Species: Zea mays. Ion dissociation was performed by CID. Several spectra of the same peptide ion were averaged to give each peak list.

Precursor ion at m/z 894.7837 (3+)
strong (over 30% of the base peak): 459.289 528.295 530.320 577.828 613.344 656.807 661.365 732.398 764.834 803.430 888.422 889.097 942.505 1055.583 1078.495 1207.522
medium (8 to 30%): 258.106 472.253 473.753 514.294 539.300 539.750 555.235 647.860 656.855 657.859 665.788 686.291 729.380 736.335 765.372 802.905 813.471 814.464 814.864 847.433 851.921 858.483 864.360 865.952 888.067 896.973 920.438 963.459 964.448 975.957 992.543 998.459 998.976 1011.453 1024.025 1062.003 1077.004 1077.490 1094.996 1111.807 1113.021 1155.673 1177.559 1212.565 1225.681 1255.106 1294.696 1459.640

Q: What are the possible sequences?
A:
1. KLEETVLELVASYEDC(+57.02)AAMAQAIK (high, 99%)

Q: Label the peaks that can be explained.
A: 459.29 y4, 530.32 y5, 661.37 y6, 732.40 y7, 803.43 y8, 963.46 y9, 1078.50 y10, 539.75 y10^2, 1207.52 y11, 764.83 y14^2, 813.47 b7, 942.51 b8, 1055.58 b9, 528.30 b9^2, 577.83 b10^2, 1225.68 b11, 613.34 b11^2, 656.86 b12^2, 802.91 b14^2, 975.96 b17^2, 1011.45 b18^2, 1077.00 b19^2, 1212.57 y22-17^2, 1294.70 b12-18, 647.86 b12-18^2, 729.38 b13-18^2, 851.92 b15-17^2, 889.10 precursor-17^3, 1077.49 b19^2 iso1

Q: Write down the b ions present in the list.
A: b7, b8, b9, b10, b11, b12, b14, b17, b18 and b19.

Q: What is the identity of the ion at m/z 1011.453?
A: The ion b18^2 accounts for m/z 1011.453: the first 18 residues (KLEETVLELVASYEDCAA), charge 2+.

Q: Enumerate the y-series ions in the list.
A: y4, y5, y6, y7, y8, y9, y10, y11 and y14.